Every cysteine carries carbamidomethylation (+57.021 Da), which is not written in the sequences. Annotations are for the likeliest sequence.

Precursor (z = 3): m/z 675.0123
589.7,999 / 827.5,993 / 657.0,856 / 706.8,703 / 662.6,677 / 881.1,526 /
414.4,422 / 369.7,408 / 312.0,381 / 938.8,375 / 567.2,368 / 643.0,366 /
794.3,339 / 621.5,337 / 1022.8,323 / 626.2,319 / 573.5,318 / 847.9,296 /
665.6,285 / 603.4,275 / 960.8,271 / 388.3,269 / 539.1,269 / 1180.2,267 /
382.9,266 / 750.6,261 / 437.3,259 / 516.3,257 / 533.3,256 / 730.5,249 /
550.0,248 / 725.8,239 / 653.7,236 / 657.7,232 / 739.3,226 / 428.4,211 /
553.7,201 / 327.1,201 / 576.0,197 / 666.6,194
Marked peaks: y6 at 730.5, y7 +P at 827.5, y7++ at 414.4, y11++ at 643.0, y13++ +AG at 706.8, y14++ +S at 750.6, y16++ +NF at 881.1, b7 at 739.3, b17++ at 938.8, b10-H2O++ at 533.3, b11-H2O++ at 589.7
ID: VYNFSAGPSCLPLEVLEK, 90%
Monoisotopic mass: 2022.0132 Da
Matched intensity: 37%
Bonds covered: 7 of 17
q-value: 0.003
Protein: Phosphoserine aminotransferase (serC, A0A1F2PKG2)
Location: 4-21
Protein's organism: Acetobacterium wieringae
Observed mass: 2022.015 Da

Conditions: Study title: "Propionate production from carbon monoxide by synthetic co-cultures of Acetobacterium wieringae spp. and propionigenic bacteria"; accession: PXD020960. Species in the dataset: Acetobacterium wieringae and Anaerotignum neopropionicum DSM 3847. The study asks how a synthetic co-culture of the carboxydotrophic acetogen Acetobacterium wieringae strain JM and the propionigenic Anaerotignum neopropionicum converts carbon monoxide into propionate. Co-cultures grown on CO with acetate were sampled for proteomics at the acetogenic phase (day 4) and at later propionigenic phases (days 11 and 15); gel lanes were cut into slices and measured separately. Sample details: strain: Acetobacterium wieringae strain JM + Anaerotignum neopropionicum DSM 3847; material: cell pellet; treatment: carbon monoxide with 20 mM acetate; medium: basal medium with 1 mM formate, 0.1 g/L yeast extract, 20 mM acetate, CO/N2/CO2 (50:30:20) headspace; time: day 4; extract: SDS lysate, in-gel trypsin digest; fraction: gel slice 2. Digest: trypsin. For these measurements the instrument was LTQ Orbitrap and fragmentation was done by CID. The fragment scans are low resolution (about ±0.5 m/z).